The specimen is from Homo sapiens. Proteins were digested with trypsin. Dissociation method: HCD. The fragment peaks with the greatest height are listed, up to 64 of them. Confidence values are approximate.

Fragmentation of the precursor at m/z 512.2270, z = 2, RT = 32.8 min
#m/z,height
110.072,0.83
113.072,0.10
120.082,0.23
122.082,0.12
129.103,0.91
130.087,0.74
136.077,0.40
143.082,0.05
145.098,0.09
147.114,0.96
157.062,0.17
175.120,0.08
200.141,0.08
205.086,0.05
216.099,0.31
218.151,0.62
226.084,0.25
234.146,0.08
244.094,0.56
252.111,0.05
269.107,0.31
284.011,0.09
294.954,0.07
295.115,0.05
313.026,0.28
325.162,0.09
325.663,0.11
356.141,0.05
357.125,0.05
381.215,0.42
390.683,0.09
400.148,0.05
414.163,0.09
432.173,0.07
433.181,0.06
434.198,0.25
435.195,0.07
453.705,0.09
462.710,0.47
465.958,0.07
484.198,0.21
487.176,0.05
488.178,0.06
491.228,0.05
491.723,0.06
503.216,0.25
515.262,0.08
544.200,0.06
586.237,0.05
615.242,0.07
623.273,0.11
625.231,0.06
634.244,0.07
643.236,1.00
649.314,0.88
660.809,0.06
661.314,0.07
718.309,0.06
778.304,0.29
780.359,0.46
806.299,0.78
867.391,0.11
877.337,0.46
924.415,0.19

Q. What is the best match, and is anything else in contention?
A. (ac)-GGSMHMYAK [confident, 99%]

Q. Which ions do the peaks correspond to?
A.
* 110.072 = imm(H)
* 129.103 = y1-H2O
* 130.087 = y1-NH3
* 136.077 = imm(Y)
* 147.114 = y1
* 157.062 = b2
* 200.141 = y2-H2O
* 216.099 = a3
* 218.151 = y2
* 226.084 = b3-H2O
* 244.094 = b3
* 269.107 = int MH
* 295.115 = int MY
* 325.162 = y5^2
* 356.141 = int SMH
* 357.125 = b4-H2O
* 381.215 = y3
* 390.683 = y6^2
* 400.148 = int MHM
* 432.173 = int HMY
* 434.198 = y7^2
* 453.705 = y8-H2O^2
* 462.710 = y8^2
* 503.216 = precursor-H2O^2
* 615.242 = a6
* 625.231 = b6-H2O
* 643.236 = b6
* 649.314 = y5
* 778.304 = a7
* 780.359 = y6
* 806.299 = b7
* 867.391 = y7
* 877.337 = b8
* 924.415 = y8

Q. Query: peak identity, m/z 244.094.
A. What appears at m/z 244.094 is b3, namely the first 3 residues (GGS), charge 1+.

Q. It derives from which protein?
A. Pyruvate dehydrogenase E1 component subunit alpha, somatic form, mitochondrial (PDHA1, P08559), residues 150 to 158.